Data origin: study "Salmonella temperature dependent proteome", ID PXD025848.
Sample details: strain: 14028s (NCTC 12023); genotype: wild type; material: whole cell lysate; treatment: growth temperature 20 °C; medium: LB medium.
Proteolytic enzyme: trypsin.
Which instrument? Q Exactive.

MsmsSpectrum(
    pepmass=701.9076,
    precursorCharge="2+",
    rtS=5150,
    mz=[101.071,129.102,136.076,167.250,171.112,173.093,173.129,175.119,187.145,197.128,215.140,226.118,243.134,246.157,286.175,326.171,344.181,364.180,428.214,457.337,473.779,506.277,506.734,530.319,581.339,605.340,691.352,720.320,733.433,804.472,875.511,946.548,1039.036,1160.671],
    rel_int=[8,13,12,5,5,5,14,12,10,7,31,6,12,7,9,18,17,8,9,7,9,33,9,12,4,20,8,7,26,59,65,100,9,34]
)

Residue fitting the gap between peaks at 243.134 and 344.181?
The gap equals 101.047 and corresponds to threonine (T), which has a residue mass of 101.048.

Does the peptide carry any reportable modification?
No reportable modification.

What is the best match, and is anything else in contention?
{"EITIAAAKVPSFR": "99%"}

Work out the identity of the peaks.
175.119 is y1 +R | 506.277 is y4 +PSF | 605.340 is y5 +V | 733.433 is y6 +K | 804.472 is y7 +A | 875.511 is y8 +A | 946.548 is y9 +A | 473.779 is y9^2 | 530.319 is y10^2 +I | 1160.671 is y11 +T | 243.134 is b2 +EI | 344.181 is b3 +T | 326.171 is b3-H2O | 215.140 is a2 | 197.128 is internal VP | 286.175 is internal TIA

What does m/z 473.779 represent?
The ion observed at m/z 473.779 is y9^2. It represents the last 9 residues (AAAKVPSFR), charge 2+.